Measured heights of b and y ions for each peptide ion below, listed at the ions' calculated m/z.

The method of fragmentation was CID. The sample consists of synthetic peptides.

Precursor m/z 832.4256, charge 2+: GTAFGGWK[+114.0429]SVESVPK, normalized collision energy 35
244.1656/27 (y2)
343.2340/7 (y3)
373.2082/1 (y7++)
377.1819/2 (b4)
430.2660/23 (y4)
434.2034/2 (b5)
491.2249/3 (b6)
494.2771/2 (y8++)
553.2749/2 (b10++)
559.3086/24 (y5)
587.3168/10 (y9++)
615.8275/6 (y10++)
617.7962/3 (b11++)
644.3382/30 (y11++)
658.3770/16 (y6)
661.3122/3 (b12++)
677.3042/7 (b7)
717.8724/50 (y12++)
745.4091/66 (y7)
753.3910/41 (y13++)
759.3728/4 (b14++)
803.9149/15 (y14++)
919.4421/34 (b8)
987.5469/58 (y8)
1006.4741/8 (b9)
1105.5425/16 (b10)
1173.6262/24 (y9)
1230.6477/28 (y10)
1234.5851/20 (b11)
1287.6692/52 (y11)
1321.6172/10 (b12)
1420.6855/100 (b13)
1434.7375/4 (y12)

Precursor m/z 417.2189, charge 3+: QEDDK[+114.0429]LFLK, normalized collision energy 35
130.6021/10 (y2++)
147.1128/22 (y1)
204.1363/4 (y3++)
258.1085/3 (b2)
260.1969/46 (y2)
365.6537/11 (b5++)
373.1354/83 (b3)
381.7473/41 (y5++)
407.2653/100 (y3)
422.1958/5 (b6++)
439.2607/21 (y6++)
488.1623/23 (b4)
495.7300/13 (b7++)
496.7742/13 (y7++)
520.3494/60 (y4)
552.2720/18 (b8++)
561.2955/4 (y8++)
730.3002/1 (b5)
762.4872/2 (y5)
843.3843/1 (b6)

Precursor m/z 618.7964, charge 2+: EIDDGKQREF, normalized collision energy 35
243.1339/6 (b2)
295.1288/3 (y2)
354.1954/2 (y5++)
358.1609/11 (b3)
382.7061/96 (y6++)
393.6851/7 (b7++)
440.2196/85 (y7++)
451.2299/30 (y3)
471.7356/23 (b8++)
473.1878/16 (b4)
497.7331/77 (y8++)
530.2093/7 (b5)
536.2569/100 (b9++)
554.2751/48 (y9++)
579.2885/79 (y4)
658.3043/5 (b6)
707.3835/11 (y5)
764.4050/85 (y6)
786.3629/5 (b7)
879.4319/31 (y7)
942.4639/9 (b8)
994.4589/36 (y8)
1071.5065/3 (b9)

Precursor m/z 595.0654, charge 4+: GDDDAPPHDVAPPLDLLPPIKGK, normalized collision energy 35
173.0557/2 (b2)
288.0826/4 (b3)
320.2130/4 (y6++)
403.1096/3 (b4)
429.9393/4 (y12+++)
474.1467/14 (b5)
510.2069/2 (b10++)
542.3661/2 (y5)
545.7255/1 (b11++)
547.3526/2 (y10++)
570.6698/3 (y16+++)
603.0208/2 (y17+++)
635.3716/100 (y18+++)
639.4188/12 (y6)
644.4054/12 (y12++)
659.0507/38 (y19+++)
679.9240/5 (y13++)
697.3930/30 (y20+++)
735.7353/78 (y21+++)
756.8337/2 (b15++)
786.9716/1 (y15++)
805.3111/2 (b8)
813.3757/5 (b16++)